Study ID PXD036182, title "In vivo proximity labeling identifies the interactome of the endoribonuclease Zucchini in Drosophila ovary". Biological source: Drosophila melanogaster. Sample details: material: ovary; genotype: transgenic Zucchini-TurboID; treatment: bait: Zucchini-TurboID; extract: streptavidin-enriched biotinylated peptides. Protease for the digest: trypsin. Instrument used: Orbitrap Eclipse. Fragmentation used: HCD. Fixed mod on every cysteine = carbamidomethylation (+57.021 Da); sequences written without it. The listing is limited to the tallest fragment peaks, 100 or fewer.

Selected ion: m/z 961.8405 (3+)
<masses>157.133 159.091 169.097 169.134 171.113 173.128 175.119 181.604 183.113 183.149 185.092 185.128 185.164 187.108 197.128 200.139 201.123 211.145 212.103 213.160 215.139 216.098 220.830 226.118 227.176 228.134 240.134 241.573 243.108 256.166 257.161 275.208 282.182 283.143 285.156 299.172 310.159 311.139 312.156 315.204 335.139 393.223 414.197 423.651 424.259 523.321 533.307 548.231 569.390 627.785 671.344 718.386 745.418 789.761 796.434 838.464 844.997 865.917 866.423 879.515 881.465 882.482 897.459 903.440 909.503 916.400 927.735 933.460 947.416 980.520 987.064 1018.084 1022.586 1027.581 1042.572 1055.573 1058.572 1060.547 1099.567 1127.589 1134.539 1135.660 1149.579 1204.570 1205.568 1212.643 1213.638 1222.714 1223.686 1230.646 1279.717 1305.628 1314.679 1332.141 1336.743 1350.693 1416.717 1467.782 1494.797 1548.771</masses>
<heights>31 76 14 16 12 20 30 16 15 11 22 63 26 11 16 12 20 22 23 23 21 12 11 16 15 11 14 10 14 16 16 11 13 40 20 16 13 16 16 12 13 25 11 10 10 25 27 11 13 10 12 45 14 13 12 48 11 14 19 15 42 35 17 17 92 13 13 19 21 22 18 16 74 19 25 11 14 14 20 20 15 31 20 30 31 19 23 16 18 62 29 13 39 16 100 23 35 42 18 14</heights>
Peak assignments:
y2: 275.208
y4: 523.321
y7: 838.464
y8: 909.503
y9: 1022.586
y10: 1135.660
y11: 1222.714
y12: 1279.717
y13: 1336.743
y14: 1467.782
y23²⁺: 1314.679
b2: 185.128
b3: 256.166
b8: 879.515
b9: 1042.572
b11: 1230.646
b12: 1416.717
b11-H2O: 1212.643
b11-NH3: 1213.638
b16-H2O²⁺: 865.917
b16-NH3²⁺: 866.423
a2: 157.133
internal-AAP: 240.134
imm W: 159.091
Assignment: IAAPQERLYSTWMGGSILASLDTFKK, probability 99%
Mods: none; Theoretical neutral mass: 2882.5001 Da; Precursor error: -0.1 ppm; Matched intensity: 41%; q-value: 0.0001; Protein match: Actin-related protein 1 (Arp1, P45889); Species: Drosophila melanogaster; Measured neutral mass: 2882.500 Da; Order not fixed by the main ion series: I1-A2, P4-L8, S10-T11, S20-D22, T23-F24